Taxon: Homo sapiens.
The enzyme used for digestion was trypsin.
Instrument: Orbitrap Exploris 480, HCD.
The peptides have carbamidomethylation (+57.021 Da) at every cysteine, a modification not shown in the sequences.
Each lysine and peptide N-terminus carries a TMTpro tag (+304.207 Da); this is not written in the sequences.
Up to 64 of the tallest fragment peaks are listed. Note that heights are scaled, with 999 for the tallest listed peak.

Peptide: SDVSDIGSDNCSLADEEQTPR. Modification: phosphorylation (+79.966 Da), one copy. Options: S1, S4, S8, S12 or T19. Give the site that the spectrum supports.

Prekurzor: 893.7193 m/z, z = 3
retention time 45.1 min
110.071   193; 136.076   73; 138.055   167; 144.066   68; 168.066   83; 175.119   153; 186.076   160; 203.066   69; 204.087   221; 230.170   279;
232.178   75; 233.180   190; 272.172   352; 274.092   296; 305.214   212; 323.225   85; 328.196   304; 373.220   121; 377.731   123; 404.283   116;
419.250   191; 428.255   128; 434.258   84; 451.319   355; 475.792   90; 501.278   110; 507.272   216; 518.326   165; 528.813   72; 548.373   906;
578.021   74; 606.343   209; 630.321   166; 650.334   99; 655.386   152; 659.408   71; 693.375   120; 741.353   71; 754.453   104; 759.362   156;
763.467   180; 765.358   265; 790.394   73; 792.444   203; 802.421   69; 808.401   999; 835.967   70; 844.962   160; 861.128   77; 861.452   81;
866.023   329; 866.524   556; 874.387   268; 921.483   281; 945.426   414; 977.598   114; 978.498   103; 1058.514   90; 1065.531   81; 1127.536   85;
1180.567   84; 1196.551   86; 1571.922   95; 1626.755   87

Putting the modification on S12 matches b(8) at 1065.531 and b(9) at 1180.567; putting it on S8 does not. Fits S12, not T19: y(5) at 630.321, y(7) at 874.387 and y(8) at 945.426. Compatible with b(4) at 693.375, b(5) at 808.401 and b(6) at 921.483: S12. Not compatible: S4. The site is S12, that is, SDVSDIGSDNCS(+79.97)LADEEQTPR.

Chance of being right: 99%
Assigned peaks:
808.401	b(5)
945.426	y(8)
272.172	y(2)
921.483	b(6)
874.387	y(7)
507.272	b(2)
305.214	tag ion
606.343	b(3)
630.321	y(5)
759.362	y(6)
175.119	y(1)
373.220	y(3)
693.375	b(4)
501.278	y(4)
978.498	b(7)
1058.514	y(9)
1127.536	y(10)-H3PO4
1180.567	b(9)
1065.531	b(8)
790.394	b(5)-H2O
741.353	y(6)-H2O